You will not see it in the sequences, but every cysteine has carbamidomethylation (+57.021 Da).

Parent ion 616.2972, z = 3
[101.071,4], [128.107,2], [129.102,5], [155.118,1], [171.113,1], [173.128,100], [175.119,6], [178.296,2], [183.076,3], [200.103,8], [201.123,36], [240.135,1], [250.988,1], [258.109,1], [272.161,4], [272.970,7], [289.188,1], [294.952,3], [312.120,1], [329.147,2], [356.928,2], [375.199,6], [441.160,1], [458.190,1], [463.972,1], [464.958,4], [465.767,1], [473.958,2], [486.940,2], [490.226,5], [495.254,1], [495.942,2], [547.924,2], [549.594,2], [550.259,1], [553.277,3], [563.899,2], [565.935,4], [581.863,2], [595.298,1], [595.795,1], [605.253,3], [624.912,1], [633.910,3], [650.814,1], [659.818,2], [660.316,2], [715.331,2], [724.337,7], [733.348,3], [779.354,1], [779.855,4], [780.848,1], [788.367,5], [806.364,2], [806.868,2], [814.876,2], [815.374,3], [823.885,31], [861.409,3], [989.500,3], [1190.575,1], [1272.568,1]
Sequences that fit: {"TVAQEEAEKQKDDAER": "very strong, 99%"}
Mods: none | Precursor mass error: -0.4 ppm | Share of listed intensity explained: 78% | Bonds covered: 12 of 15 | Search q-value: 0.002 | Precursor neutral mass: 1845.870 Da | Order not shown by the fragments: T1-V2, A7-E8, A14-E15
Fragment matches: 175.119 is y1, 375.199 is y3, 490.226 is y4, 605.253 is y5, 733.348 is y6, 861.409 is y7, 989.500 is y8, 495.254 is y8^2+, 595.298 is y10^2+, 659.818 is y11^2+, 724.337 is y12^2+, 788.367 is y13^2+, 823.885 is y14^2+, 549.594 is y14^3+, 201.123 is b2, 272.161 is b3, 650.814 is y11-H2O^2+, 779.354 is y13-H2O^2+, 779.855 is y13-NH3^2+, 814.876 is y14-H2O^2+, 815.374 is y14-NH3^2+, 173.128 is a2, 171.113 is int VA, 200.103 is int AQ, 258.109 is int QE, 329.147 is int AQE, 458.190 is int AQEE, 101.071 is imm Q, 595.795 is y10^2+ isotope, 660.316 is y11^2+ isotope

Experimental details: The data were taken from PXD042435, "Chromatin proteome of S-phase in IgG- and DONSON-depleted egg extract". In terms of species, the sample is from Xenopus laevis. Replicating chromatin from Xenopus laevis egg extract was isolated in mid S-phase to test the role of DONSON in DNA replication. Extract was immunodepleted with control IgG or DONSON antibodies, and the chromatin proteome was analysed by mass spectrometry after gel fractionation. Sample conditions: material: egg extract replicating chromatin; fraction: band 02. Proteolysis was carried out with trypsin. Instrument of acquisition: Orbitrap Fusion Lumos.